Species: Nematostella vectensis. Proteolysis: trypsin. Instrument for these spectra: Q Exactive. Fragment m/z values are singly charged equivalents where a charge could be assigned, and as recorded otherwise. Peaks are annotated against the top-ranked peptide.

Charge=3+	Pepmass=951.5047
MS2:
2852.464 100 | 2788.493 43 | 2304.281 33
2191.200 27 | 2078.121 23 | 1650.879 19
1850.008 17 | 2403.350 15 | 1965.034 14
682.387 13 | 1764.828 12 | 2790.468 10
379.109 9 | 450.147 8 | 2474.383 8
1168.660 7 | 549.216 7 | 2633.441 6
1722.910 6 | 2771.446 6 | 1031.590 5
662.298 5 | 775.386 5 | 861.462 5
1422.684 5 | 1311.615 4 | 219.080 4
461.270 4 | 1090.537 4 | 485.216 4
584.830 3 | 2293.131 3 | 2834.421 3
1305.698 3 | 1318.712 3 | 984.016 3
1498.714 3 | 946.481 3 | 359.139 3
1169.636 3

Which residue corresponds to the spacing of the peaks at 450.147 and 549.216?
The difference is 99.069, which corresponds to valine (V), residue mass 99.068.

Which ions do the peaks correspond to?
461.270 -> y4, 1031.590 -> y9, 1168.660 -> y10, 584.830 -> y10^2+, 1305.698 -> y11, 1650.879 -> y14, 861.462 -> y15^2+, 1850.008 -> y16, 1965.034 -> y17, 2078.121 -> y18, 2191.200 -> y19, 2304.281 -> y20, 2403.350 -> y21, 2474.383 -> y22, 219.080 -> b2, 379.109 -> b3, 450.147 -> b4, 549.216 -> b5, 662.298 -> b6, 775.386 -> b7, 1090.537 -> b19^2+, 485.216 -> b5-CH4SO

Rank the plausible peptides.
M[Oxidation]AC[Carbamidomethyl]AVLLLDKAPTFHHMQVLVNTVK
Probability correct: 0.99

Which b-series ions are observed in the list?
b2, b3, b4, b5, b6, b7 and b19.